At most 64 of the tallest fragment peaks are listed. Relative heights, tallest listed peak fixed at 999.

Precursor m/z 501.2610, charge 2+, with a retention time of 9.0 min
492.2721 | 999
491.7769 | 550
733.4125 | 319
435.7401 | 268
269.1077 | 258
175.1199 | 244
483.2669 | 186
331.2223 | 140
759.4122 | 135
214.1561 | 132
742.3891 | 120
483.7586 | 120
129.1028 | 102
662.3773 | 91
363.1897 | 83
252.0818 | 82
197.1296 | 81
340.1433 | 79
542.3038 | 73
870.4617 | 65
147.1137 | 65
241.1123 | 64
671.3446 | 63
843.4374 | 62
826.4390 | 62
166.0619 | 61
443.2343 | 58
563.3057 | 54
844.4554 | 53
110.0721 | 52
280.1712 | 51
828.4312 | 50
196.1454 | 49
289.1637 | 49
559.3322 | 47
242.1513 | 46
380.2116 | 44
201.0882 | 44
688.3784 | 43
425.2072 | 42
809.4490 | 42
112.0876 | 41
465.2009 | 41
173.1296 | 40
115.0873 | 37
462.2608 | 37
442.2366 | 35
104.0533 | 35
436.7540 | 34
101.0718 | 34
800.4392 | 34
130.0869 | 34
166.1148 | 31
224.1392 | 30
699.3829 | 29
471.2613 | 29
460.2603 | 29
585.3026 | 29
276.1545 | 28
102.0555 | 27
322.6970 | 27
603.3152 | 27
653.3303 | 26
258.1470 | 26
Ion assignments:
102.0555 → E immonium
104.0533 → M immonium
110.0721 → H immonium
129.1028 → y1-H2O
130.0869 → y1-NH3
147.1137 → y1
241.1123 → a2
258.1470 → y2-H2O
269.1077 → b2
276.1545 → y2
340.1433 → b3
363.1897 → y3
435.7401 → y8^2+
462.2608 → y4
563.3057 → y5
662.3773 → y6
733.4125 → y7
Putative peptide: MHAVTVSEK
Assignment confidence: very strong, 99%
Calculated mass: 1000.5012 Da | Organism: Nitratidesulfovibrio vulgaris | Measured neutral mass: 1000.507 Da | Order taken from the database: none

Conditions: The study covers Nitratidesulfovibrio vulgaris str. Hildenborough and Methanococcus maripaludis S2. Proteins were cut into peptides with trypsin. Data were collected with HCD fragmentation on Orbitrap Exploris 480.